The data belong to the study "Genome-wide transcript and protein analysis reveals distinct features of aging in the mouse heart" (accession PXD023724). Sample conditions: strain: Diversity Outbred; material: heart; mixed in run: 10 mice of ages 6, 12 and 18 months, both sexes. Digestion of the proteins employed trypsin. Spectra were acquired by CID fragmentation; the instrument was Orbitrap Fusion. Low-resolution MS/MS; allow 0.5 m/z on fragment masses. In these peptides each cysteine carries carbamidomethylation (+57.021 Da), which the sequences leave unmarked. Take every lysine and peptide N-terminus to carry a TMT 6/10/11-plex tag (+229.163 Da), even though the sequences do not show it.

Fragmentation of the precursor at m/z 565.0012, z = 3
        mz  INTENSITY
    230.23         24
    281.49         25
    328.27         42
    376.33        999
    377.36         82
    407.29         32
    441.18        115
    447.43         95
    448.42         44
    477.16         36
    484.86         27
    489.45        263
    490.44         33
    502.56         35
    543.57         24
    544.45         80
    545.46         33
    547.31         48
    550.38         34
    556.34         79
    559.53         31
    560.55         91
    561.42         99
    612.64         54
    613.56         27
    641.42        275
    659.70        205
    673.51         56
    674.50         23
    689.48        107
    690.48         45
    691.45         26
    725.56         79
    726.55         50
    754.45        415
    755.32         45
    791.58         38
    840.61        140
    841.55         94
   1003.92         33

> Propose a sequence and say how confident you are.
IGVLLDYENAK, 0.99

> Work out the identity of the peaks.
376.33 -> y1, 377.36 -> y1 isotope, 447.43 -> y2, 484.86 -> y6^2+, 502.56 -> b7^2+, 544.45 -> y3-NH3, 545.46 -> y3-NH3 isotope, 561.42 -> y3, 659.70 -> b10^2+, 673.51 -> y4-NH3, 674.50 -> y4-NH3 isotope, 725.56 -> b5, 840.61 -> b6, 841.55 -> b6 isotope

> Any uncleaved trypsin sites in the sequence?
None present.

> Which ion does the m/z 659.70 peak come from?
The signal at m/z 659.70 is annotated b10^2+: the first 10 residues (IGVLLDYENA), charge 2+.

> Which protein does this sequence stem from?
Fibronectin type III and SPRY domain-containing protein 2 (Fsd2, Q8BZ52), residues 656 to 666.

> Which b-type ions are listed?
b5, b6, b7 and b10.